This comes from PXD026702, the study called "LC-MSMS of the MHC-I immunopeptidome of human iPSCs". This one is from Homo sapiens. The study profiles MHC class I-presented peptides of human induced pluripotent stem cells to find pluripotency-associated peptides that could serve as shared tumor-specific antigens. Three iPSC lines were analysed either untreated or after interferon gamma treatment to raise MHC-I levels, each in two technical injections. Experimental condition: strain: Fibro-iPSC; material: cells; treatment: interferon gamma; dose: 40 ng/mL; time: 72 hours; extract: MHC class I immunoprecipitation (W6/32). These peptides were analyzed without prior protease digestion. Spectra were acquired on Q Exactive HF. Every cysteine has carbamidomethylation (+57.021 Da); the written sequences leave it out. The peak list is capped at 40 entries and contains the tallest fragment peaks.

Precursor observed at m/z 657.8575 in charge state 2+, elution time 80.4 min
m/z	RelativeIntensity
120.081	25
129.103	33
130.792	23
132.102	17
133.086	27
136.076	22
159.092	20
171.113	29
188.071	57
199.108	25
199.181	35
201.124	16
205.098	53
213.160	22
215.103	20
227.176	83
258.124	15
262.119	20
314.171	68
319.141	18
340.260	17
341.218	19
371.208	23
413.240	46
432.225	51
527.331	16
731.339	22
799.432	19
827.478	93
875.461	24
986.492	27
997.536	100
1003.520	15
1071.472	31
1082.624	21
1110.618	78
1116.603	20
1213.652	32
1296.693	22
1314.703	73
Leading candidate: TPIQNSLKDLW, 99%
Modified residues: none | Theoretical neutral mass: 1313.6980 Da | Precursor mass error: +1.9 ppm | From protein: Helicase-like transcription factor (HLTF, Q14527) | Position in protein: 587-597 | Organism: Homo sapiens | Observed mass: 1313.700 Da | Stretches of unproven order: N5-D9
Ion assignments: 205.098 (y1 +W), 875.461 (y7), 1003.520 (y8 +Q), 1116.603 (y9 +I), 1213.652 (y10 +P), 199.108 (b2 +TP), 997.536 (b9), 1110.618 (b10 +L), 986.492 (y8-NH3), 171.113 (a2), 1082.624 (a10), 1314.703 (precursor), 159.092 (imm W)